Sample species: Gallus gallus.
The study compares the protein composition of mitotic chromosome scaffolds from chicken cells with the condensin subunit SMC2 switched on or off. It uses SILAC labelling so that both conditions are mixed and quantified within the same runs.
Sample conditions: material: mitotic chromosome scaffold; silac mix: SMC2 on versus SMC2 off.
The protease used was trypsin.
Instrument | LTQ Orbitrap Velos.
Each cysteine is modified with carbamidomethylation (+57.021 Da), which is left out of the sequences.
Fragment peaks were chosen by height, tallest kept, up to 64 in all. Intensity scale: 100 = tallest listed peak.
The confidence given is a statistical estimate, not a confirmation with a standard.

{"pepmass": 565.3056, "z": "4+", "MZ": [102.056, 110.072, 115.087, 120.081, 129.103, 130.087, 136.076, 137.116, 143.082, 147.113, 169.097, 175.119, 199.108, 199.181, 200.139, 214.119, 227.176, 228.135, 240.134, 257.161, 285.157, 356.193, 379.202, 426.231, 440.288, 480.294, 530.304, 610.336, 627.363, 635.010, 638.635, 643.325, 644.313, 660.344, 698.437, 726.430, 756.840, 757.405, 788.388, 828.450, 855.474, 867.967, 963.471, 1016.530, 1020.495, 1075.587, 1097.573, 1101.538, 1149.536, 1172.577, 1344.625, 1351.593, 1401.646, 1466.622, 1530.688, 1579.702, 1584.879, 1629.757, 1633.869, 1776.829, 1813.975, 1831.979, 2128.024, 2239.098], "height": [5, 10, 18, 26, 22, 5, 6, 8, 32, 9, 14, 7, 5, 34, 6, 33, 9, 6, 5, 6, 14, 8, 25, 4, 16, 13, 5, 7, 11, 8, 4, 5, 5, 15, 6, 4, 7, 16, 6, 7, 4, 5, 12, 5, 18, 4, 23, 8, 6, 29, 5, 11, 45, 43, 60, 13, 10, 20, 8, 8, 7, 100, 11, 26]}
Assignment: AAAAAAPTGTELK(+8)PATAPPHGSPR(+10) (99%)
Modified residues: a heavy SILAC label on K13 and a heavy SILAC label on R24; Formula: C85[13C]12H158N24[15N]6O31; Calculated mass: 2257.1934 Da; Precursor error: -0.0 ppm; Backbone bonds with an ion: 11 of 23; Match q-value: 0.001; Species: Gallus gallus; Neutral mass: 2257.193 Da; Order not shown by the fragments: G9-K13, P14-A17, P19-H20, G21-R24
Interpreted peaks: 102.056 (immonium E) | 110.072 (immonium H) | 115.087 (a2) | 143.082 (b2) | 214.119 (b3) | 240.134 (internal-AAP) | 257.161 (a4) | 285.157 (b4) | 356.193 (b5) | 379.202 (y7^2+) | 426.231 (y4) | 480.294 (internal-TELK(+8)) | 635.010 (y19^3+) | 643.325 (y6-NH3) | 660.344 (y6) | 757.405 (y7) | 867.967 (y17^2+) | 1097.573 (y11) | 1633.869 (y16) | 1813.975 (y18-H2O) | 1831.979 (y18)